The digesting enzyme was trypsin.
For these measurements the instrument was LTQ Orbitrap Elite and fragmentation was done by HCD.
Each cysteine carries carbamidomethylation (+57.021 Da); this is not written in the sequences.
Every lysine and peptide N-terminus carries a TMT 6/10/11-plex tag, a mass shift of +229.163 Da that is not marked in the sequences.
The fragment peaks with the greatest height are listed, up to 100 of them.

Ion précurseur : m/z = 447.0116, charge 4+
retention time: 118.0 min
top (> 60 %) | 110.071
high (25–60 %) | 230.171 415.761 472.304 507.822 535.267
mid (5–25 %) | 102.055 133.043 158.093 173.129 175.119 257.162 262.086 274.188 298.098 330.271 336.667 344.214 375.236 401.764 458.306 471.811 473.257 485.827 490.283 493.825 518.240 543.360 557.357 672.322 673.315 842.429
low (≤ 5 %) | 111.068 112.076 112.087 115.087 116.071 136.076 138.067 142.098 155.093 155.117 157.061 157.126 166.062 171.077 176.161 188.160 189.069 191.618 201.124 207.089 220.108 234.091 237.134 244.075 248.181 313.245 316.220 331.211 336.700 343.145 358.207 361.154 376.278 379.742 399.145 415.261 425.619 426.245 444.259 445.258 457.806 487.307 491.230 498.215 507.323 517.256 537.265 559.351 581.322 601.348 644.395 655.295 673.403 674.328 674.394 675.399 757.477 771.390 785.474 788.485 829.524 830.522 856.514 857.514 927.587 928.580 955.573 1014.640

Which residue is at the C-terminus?
Arginine (R).

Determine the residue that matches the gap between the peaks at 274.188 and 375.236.
The residue matching the gap of 101.048 is threonine (T), residue mass 101.048.

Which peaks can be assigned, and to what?
110.071 = imm. H, 507.822 = b(5)(2+), 535.267 = y(4), 415.761 = b(3)(2+), 472.304 = b(4)(2+), 230.171 = whole tag, 175.119 = y(1), 375.236 = y(3), 672.322 = y(5), 557.357 = b(6)(2+), 344.214 = b(1), 336.667 = y(5)(2+), 473.257 = b(2), 133.043 = imm. C(cam), 298.098 = internal HC, 274.188 = y(2), 102.055 = imm. E, 262.086 = internal CT, 257.162 = y(2)-NH3, 173.129 = internal TV-CO, 518.240 = y(4)-NH3, 158.093 = y(1)-NH3, 842.429 = y(7), 244.075 = internal CT-H2O, 234.091 = internal CT-CO, 771.390 = y(6), 237.134 = internal VH, 343.145 = internal CTV-H2O, 445.258 = a(2), 112.087 = imm. R-NH3, 201.124 = internal TV, 655.295 = y(5)-NH3, 487.307 = internal EK, 517.256 = y(4)-H2O, 358.207 = y(3)-NH3, 1014.640 = b(5), 498.215 = internal VHCT, 361.154 = internal CTV, 830.522 = b(3), 399.145 = internal HCT, 316.220 = a(1)

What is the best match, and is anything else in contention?
NEKIAVHCTVR
Match confidence: confident, 99%

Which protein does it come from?
Large ribosomal subunit protein uL5 (Rpl11, Q9CXW4), residues 65 to 75.